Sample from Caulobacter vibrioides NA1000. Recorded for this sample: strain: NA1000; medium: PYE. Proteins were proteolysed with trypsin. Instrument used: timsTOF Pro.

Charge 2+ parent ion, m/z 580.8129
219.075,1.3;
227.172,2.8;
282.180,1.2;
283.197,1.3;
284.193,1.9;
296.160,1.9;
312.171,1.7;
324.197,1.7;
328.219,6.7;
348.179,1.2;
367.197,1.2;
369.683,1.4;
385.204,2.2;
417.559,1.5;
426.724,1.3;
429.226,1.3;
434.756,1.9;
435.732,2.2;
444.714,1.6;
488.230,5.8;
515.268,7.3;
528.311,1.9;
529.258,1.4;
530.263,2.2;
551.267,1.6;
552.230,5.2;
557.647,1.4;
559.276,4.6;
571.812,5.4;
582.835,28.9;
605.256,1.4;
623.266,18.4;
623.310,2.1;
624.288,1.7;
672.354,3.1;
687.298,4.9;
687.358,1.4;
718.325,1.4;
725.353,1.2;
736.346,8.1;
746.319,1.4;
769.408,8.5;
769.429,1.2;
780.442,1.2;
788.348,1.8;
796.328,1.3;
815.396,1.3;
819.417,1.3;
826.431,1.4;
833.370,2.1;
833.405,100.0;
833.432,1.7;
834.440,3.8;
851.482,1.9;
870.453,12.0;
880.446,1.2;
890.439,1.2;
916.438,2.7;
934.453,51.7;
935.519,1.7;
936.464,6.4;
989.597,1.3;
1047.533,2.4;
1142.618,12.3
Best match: LITPIAM[Oxidation]EEK (secure)
Chemical formula: C51H89N11O17S
Bonds covered: 6 of 9
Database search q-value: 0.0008
Organism: Caulobacter vibrioides
Observed mass: 1159.611 Da
Cleavage: one end was not made by the enzyme
Peak labels: 552.230 y4+; 623.266 y5+; 736.346 y6+; 833.405 y7+; 934.453 y8+; 1047.533 y9+; 227.172 b2+; 328.219 b3+; 488.230 y4-CH4SO+; 605.256 y5-H2O+; 672.354 y6-CH4SO+; 769.408 y7-CH4SO+; 815.396 y7-H2O+; 870.453 y8-CH4SO+; 916.438 y8-H2O+; 515.268 y9-H2O++; 571.812 precursor-H2O++; 282.180 internal PIA; 687.298 internal PIAM[Oxidation]EE